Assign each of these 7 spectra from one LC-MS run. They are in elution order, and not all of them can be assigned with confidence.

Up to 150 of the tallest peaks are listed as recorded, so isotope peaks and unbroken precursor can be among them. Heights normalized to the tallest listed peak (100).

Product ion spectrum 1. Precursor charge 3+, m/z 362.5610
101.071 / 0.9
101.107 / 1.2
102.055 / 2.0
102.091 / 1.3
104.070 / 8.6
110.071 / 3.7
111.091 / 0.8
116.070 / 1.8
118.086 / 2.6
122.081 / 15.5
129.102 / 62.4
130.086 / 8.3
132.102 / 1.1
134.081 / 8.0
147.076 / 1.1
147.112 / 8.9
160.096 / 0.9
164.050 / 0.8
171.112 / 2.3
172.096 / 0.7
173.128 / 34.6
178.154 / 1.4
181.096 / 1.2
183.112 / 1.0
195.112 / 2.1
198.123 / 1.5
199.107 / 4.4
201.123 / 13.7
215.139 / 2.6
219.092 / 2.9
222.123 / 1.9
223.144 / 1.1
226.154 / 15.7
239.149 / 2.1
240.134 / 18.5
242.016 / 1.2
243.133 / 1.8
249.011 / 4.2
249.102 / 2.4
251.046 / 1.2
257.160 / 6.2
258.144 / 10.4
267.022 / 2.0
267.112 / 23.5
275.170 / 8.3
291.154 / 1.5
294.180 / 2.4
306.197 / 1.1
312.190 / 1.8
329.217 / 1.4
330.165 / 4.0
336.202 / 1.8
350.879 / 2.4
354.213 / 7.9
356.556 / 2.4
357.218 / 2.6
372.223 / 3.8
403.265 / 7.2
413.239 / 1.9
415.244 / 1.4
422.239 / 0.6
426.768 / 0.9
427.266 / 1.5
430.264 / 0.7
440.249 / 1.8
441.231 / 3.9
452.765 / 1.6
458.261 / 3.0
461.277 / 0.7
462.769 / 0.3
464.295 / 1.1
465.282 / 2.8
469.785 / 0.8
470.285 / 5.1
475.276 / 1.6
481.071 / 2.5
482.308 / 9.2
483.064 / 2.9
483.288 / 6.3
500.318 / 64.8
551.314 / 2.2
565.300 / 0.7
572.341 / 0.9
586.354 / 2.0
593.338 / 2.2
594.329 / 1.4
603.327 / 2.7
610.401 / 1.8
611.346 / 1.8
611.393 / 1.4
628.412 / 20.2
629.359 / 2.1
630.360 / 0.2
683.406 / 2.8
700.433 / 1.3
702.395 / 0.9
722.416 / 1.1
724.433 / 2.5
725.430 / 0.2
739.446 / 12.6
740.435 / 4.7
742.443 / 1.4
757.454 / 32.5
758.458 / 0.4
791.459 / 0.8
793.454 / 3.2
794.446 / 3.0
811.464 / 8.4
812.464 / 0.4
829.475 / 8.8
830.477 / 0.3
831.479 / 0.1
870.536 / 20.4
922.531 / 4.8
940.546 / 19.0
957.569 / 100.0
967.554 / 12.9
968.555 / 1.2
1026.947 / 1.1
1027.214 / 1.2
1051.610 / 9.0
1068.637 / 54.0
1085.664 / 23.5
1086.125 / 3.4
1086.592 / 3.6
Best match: KSLEKPKQK (firm, 99%)
Annotation: 101.071 Q immonium | 101.107 a1 | 102.055 E immonium | 129.102 y1-H2O | 130.086 y1-NH3 | 147.112 y1 | 173.128 internal SL-CO | 183.112 internal SL-H2O | 198.123 b2-H2O | 199.107 b2-NH3 | 201.123 internal SL | 215.139 internal LE-CO | 226.154 internal KP | 243.133 internal LE | 257.160 y2-H2O | 258.144 y2-NH3 | 275.170 y2 | 306.197 y5-NH3++ | 312.190 b3-NH3 | 329.217 b3 | 330.165 internal SLE | 354.213 internal PKQ | 356.556 parent-H2O+++ | 403.265 y3 | 426.768 y7-H2O++ | 430.264 a4 | 440.249 b4-H2O | 441.231 b4-NH3 | 458.261 b4 | 461.277 b8-H2O++ | 470.285 b8++ | 482.308 y4-H2O | 483.288 y4-NH3 | 500.318 y4 | 586.354 b5 | 628.412 y5 | 683.406 b6 | 739.446 y6-H2O | 757.454 y6 | 758.458 y6 isotope | 870.536 y7 | 922.531 b8-NH3 | 940.546 y8-NH3 | 957.569 y8 | 1085.664 parent

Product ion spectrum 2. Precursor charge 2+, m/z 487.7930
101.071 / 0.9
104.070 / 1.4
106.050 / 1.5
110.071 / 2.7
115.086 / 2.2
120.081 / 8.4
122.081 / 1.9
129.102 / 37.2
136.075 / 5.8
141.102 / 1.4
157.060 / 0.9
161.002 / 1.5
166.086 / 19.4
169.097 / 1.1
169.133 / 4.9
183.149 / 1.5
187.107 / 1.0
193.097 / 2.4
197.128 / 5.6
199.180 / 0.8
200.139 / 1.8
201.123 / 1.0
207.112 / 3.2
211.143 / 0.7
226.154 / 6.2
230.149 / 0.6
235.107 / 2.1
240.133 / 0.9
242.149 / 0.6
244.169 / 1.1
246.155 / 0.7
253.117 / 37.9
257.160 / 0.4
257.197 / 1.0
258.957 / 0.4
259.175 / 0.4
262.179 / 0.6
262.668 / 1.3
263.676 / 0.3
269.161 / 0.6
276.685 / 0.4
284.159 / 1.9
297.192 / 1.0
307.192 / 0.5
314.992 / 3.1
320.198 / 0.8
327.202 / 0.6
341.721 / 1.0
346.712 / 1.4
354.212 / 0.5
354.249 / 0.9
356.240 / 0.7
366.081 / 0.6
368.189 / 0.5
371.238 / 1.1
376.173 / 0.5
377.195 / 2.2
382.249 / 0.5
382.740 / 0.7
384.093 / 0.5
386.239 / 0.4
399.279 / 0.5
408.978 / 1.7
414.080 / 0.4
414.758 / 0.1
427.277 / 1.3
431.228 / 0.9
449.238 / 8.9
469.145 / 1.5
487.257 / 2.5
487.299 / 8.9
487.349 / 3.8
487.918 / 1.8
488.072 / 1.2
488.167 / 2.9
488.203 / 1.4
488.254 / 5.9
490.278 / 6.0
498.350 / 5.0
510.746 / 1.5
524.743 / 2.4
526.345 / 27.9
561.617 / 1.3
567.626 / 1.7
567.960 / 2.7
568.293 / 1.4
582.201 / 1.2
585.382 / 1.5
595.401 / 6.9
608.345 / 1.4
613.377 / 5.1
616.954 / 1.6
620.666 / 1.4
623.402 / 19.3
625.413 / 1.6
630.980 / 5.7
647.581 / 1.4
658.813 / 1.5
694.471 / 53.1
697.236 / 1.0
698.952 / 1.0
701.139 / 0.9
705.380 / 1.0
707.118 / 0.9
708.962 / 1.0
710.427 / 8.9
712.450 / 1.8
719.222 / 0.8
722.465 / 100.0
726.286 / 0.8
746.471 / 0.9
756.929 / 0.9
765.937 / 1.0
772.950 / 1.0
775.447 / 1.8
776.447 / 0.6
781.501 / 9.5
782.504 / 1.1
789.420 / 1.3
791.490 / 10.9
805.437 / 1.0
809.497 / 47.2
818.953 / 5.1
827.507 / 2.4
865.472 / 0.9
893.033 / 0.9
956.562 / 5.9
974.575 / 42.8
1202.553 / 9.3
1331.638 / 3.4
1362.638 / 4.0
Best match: AKRAVPVSF (good, 95%)
Annotation: 120.081 F immonium | 166.086 y1 | 169.097 internal VS-H2O | 169.133 internal VP-CO | 187.107 internal VS | 197.128 internal VP | 200.139 b2 | 235.107 y2-H2O | 253.117 y2 | 263.676 b5++ | 284.159 internal PVS | 356.240 b3 | 399.279 a4 | 427.277 b4 | 431.228 y4-H2O | 449.238 y4 | 498.350 a5 | 526.345 b5 | 595.401 a6 | 623.402 b6 | 694.471 a7 | 722.465 b7 | 775.447 y7 | 776.447 y7 isotope | 781.501 a8 | 782.504 a8 isotope | 791.490 b8-H2O | 809.497 b8 | 974.575 parent

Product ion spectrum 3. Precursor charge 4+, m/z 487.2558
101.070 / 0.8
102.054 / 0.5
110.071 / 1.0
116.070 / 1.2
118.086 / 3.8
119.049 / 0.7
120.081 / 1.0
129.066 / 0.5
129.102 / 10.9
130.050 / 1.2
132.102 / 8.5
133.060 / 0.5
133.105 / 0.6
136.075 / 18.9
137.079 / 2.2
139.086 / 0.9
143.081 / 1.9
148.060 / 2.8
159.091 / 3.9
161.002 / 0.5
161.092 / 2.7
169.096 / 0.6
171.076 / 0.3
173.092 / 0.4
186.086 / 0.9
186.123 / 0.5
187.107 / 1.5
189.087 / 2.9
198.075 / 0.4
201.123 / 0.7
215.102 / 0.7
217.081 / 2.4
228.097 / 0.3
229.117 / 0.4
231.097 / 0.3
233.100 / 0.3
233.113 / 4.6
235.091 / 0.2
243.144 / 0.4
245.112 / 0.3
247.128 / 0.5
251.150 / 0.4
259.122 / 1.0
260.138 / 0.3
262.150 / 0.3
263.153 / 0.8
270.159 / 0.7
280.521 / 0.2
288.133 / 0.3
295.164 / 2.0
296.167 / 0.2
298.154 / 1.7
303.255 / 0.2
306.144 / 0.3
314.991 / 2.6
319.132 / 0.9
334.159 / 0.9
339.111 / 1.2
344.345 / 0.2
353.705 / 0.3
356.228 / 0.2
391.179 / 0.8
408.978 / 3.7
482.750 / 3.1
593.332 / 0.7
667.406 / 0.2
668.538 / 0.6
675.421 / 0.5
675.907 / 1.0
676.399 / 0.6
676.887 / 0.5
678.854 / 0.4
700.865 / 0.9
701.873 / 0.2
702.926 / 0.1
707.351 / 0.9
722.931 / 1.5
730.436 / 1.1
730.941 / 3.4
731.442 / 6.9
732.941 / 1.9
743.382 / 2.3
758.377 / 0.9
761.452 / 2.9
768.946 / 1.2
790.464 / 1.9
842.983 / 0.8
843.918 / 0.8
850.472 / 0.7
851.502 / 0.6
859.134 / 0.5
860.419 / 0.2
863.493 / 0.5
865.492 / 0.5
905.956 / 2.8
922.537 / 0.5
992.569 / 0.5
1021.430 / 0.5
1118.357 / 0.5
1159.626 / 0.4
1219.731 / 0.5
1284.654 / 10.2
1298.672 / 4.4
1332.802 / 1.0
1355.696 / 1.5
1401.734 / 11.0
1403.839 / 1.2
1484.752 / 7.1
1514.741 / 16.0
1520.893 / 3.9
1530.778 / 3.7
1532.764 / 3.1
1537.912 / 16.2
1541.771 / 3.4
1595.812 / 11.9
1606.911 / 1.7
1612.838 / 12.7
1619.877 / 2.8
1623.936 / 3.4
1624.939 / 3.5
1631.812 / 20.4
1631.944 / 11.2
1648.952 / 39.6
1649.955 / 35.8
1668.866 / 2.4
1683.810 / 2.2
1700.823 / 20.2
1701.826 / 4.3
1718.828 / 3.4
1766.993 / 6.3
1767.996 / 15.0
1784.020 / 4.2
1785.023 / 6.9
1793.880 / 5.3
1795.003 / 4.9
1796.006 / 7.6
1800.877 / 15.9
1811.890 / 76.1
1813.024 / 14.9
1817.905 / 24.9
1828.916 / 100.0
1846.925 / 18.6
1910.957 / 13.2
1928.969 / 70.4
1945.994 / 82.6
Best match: KWTEYRVWVRAHTDV (good, 95%)
Annotation: 102.054 E immonium | 110.071 H immonium | 118.086 y1 | 136.075 Y immonium | 137.079 Y immonium isotope | 159.091 W immonium | 215.102 y2-H2O | 233.113 y2 | 298.154 b2-NH3 | 334.159 y3 | 482.750 parent-H2O++++ | 905.956 b14-H2O++ | 1401.734 y11 | 1530.778 y12 | 1595.812 b12-NH3 | 1612.838 b12 | 1631.812 y13 | 1800.877 y14-NH3 | 1811.890 b14-NH3 | 1817.905 y14 | 1828.916 b14 | 1945.994 parent

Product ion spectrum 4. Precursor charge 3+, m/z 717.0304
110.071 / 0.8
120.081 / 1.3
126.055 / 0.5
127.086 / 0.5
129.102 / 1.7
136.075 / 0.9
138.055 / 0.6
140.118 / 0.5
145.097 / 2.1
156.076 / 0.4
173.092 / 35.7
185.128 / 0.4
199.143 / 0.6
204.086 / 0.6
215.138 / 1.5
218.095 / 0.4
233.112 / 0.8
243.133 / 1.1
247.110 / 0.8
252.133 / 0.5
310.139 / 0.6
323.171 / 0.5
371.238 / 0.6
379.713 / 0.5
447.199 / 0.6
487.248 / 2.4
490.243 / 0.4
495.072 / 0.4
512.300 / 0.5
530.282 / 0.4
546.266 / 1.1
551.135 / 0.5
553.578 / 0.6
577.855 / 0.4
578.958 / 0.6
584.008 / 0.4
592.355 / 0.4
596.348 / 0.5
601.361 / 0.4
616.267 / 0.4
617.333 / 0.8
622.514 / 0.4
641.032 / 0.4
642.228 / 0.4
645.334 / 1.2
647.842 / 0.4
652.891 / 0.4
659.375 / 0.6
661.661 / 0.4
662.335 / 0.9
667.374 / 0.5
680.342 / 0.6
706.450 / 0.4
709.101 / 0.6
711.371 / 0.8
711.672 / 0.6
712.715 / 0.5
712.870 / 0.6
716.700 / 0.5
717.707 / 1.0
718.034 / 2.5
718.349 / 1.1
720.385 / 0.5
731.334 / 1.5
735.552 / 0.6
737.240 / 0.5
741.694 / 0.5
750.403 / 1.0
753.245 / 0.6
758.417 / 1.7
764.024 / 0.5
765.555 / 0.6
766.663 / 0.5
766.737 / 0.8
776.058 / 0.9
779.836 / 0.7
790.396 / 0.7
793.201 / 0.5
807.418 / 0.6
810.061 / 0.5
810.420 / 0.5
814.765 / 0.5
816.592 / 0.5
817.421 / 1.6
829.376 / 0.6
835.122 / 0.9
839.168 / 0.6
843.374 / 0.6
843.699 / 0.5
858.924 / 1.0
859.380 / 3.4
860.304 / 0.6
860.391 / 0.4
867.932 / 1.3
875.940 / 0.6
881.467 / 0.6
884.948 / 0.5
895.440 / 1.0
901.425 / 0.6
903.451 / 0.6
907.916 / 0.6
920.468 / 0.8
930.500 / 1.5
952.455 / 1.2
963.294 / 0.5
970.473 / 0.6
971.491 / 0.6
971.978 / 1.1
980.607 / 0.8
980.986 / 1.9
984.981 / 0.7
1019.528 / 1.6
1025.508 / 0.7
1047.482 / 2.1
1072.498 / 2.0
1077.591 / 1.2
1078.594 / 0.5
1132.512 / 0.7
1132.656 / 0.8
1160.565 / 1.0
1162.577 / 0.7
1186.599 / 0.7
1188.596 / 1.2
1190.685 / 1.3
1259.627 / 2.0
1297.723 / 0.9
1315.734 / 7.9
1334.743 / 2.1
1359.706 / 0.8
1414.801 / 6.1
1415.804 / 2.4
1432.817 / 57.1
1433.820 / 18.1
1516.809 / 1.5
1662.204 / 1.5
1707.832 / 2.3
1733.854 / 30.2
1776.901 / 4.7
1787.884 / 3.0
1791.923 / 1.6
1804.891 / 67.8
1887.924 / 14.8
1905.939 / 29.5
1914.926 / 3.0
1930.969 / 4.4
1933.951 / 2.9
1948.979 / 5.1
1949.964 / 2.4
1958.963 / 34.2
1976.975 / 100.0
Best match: ATPPDHVVIFNVQRDTDAPG (good, 90%)
Annotation: 110.071 H immonium | 120.081 F immonium | 145.097 a2 | 173.092 b2 | 199.143 internal VV | 252.133 b3-H2O | 310.139 internal PPD | 447.199 internal PPDH | 530.282 b10-H2O++ | 546.266 internal PPDHV | 645.334 internal PPDHVV | 731.334 y7 | 817.421 b8 | 859.380 y8 | 860.391 y8 isotope | 930.500 b9 | 1072.498 y10 | 1887.924 b17-H2O | 1905.939 b17 | 1948.979 a18 | 1958.963 b18-H2O | 1976.975 b18

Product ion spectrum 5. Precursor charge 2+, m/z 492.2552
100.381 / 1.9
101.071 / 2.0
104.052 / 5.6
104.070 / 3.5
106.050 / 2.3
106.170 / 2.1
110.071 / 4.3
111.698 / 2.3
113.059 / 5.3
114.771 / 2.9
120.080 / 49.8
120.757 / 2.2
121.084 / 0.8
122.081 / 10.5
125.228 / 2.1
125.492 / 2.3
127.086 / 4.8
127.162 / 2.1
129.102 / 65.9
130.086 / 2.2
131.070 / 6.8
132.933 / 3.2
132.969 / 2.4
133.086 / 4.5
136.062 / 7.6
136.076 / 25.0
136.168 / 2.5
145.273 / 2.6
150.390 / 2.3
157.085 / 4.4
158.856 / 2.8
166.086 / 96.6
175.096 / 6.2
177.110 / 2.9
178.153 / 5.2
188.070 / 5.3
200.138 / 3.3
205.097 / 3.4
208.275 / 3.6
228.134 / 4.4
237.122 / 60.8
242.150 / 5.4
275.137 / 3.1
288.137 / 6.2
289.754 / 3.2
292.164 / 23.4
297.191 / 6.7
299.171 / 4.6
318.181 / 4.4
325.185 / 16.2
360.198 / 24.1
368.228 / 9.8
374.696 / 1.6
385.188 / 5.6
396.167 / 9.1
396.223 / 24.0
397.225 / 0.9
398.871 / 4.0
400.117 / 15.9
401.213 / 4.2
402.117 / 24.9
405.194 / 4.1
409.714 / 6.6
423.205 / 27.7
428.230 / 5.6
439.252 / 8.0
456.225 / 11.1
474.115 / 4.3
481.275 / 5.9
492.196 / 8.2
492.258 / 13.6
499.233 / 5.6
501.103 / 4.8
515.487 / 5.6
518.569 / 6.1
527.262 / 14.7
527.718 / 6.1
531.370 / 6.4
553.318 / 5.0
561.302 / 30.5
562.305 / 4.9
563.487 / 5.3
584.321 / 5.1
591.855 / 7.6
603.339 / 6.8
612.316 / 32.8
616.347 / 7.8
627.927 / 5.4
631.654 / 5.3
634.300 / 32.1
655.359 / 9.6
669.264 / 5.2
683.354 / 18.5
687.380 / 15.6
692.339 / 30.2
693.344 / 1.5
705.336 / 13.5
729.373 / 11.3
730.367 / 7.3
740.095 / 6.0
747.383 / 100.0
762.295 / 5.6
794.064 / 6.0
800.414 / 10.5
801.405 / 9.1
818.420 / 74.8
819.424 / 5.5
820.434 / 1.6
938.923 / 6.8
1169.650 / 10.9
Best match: YKMPGGLAF (good, 85%)
Annotation: 104.052 M immonium | 120.080 F immonium | 121.084 F immonium isotope | 136.076 Y immonium | 166.086 y1 | 228.134 internal GGL | 237.122 y2 | 242.150 internal GLA | 275.137 b2-NH3 | 292.164 b2 | 299.171 internal GGLA | 325.185 internal PGGL | 396.223 internal PGGLA | 397.225 internal PGGLA isotope | 405.194 b3-H2O | 409.714 b8++ | 423.205 b3 | 561.302 y6 | 562.305 y6 isotope | 634.300 b6 | 692.339 y7 | 693.344 y7 isotope | 729.373 b7-H2O | 747.383 b7 | 800.414 b8-H2O | 818.420 b8 | 819.424 b8 isotope | 820.434 b8 2nd isotope

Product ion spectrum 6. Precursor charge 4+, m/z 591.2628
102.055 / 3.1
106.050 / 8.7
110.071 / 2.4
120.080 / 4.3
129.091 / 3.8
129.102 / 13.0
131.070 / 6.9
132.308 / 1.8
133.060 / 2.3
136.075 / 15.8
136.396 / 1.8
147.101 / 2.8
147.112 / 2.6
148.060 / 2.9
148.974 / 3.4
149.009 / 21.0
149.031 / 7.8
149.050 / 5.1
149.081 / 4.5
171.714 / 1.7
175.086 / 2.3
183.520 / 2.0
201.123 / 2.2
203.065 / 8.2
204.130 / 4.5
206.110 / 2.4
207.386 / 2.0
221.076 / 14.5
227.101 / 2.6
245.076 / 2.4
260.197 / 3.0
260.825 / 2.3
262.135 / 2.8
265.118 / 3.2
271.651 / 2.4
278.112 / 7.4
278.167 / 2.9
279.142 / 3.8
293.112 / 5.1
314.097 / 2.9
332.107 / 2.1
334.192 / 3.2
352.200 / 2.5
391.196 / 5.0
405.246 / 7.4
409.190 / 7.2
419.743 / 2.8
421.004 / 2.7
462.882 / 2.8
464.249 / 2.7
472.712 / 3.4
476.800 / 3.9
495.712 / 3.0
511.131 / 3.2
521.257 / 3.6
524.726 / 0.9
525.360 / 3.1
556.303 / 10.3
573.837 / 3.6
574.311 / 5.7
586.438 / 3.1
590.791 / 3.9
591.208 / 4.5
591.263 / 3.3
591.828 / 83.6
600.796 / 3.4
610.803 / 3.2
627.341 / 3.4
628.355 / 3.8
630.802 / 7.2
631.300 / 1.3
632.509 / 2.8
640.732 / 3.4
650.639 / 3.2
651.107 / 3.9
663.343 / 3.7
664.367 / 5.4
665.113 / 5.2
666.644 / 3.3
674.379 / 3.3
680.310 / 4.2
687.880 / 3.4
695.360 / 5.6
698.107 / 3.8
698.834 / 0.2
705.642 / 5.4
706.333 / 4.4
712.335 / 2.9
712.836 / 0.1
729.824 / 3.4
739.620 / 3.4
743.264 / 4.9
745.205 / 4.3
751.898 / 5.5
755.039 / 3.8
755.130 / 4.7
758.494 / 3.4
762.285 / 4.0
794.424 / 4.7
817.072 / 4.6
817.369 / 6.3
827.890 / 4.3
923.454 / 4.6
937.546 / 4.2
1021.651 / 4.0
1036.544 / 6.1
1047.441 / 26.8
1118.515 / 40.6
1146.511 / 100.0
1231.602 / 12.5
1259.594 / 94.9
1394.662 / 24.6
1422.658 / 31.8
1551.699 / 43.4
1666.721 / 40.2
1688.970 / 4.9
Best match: no peptide assigned

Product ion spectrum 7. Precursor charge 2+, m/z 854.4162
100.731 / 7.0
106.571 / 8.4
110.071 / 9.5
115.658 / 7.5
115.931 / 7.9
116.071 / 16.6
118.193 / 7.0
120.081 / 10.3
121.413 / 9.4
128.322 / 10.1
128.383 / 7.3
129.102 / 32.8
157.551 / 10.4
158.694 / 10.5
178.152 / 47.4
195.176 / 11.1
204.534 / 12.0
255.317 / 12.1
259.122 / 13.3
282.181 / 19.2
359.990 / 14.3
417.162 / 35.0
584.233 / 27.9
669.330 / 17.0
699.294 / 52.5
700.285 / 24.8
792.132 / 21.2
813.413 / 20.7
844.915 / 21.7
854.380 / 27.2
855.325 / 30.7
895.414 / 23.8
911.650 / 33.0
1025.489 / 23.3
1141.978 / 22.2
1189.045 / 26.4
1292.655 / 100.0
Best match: SEMPLAALPVPGEEGNP (good, 90%)
Annotation: 116.071 y1 | 282.181 internal PLA | 584.233 y6-H2O | 699.294 y7 | 813.413 b8 | 895.414 y9 | 1292.655 b13

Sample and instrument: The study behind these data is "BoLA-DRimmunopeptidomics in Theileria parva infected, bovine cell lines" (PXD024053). Sample organism: Bos taurus. The samples were not digested with a protease.